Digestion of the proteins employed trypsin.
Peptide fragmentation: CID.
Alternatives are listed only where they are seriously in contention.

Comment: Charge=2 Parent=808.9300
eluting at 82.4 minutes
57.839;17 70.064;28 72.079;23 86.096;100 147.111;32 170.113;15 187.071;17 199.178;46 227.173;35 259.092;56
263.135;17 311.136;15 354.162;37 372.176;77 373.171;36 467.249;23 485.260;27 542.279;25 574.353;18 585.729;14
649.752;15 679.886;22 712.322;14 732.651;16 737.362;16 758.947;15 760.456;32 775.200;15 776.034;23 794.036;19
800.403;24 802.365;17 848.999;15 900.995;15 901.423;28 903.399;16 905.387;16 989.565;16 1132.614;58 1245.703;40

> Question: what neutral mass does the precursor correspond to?
1615.845 Da, where the mass equals 2 times (m/z − 1.00728).

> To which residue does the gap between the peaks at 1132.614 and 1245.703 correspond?
Gap of 113.089 observed, consistent with residue mass 113.084 for leucine or isoleucine (L/I).

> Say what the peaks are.
imm. V (72.079), imm. L/I (86.096), y1 (147.111), internal IL-CO (199.178), internal IL (227.173), b2 (259.092), b3-H2O (354.162), b3 (372.176), internal LGSD (373.171), b4-H2O (467.249), b4 (485.260), b5 (542.279), y5 (574.353), y13++ (679.886), y7 (760.456), y11 (1132.614), y12 (1245.703)

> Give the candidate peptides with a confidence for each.
#1 EEILGSDLSVSQLVK, probability 0.90

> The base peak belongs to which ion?
The peak at m/z 86.096 comes from imm. L/I, that is, the immonium ion of leucine or isoleucine.

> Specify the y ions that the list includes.
y1, y5, y7, y11, y12 and y13.

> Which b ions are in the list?
b2, b3, b4 and b5.

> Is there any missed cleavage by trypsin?
No missed cleavages.